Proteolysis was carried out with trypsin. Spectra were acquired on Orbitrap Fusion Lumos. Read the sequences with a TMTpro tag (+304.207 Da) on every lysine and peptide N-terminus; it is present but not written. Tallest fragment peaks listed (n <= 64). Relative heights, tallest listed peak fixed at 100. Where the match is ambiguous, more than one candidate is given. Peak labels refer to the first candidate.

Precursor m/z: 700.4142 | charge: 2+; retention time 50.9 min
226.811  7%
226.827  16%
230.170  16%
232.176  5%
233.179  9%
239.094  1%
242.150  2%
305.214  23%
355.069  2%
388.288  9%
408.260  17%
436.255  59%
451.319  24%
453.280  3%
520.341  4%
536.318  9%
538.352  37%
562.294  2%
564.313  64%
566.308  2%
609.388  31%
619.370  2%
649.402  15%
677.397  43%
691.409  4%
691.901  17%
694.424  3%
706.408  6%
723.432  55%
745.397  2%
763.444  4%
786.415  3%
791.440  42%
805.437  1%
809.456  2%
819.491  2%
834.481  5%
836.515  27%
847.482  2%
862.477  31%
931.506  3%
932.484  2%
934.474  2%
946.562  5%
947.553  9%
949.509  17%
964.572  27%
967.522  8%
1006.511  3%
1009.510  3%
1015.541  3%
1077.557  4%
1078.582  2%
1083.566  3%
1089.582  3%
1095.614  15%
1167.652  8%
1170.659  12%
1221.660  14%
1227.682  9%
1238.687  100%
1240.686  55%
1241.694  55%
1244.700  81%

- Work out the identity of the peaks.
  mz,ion
242.150,QI internal
305.214,whole tag
408.260,a1
436.255,b1
451.319,y1
520.341,y2-H2O
536.318,a2
538.352,y2
564.313,b2
609.388,y3
649.402,a3
677.397,b3
691.409,precursor-H2O^2
691.901,precursor-NH3^2
706.408,y4-NH3
723.432,y4
763.444,a4
791.440,b4
819.491,y5-NH3
834.481,a5
836.515,y5
862.477,b5
931.506,b6-H2O
932.484,b6-NH3
946.562,y6-H2O
947.553,y6-NH3
949.509,b6
964.572,y6

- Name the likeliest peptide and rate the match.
  MQINASK
Reliability: 99%
Other candidates: none

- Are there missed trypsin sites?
  None present.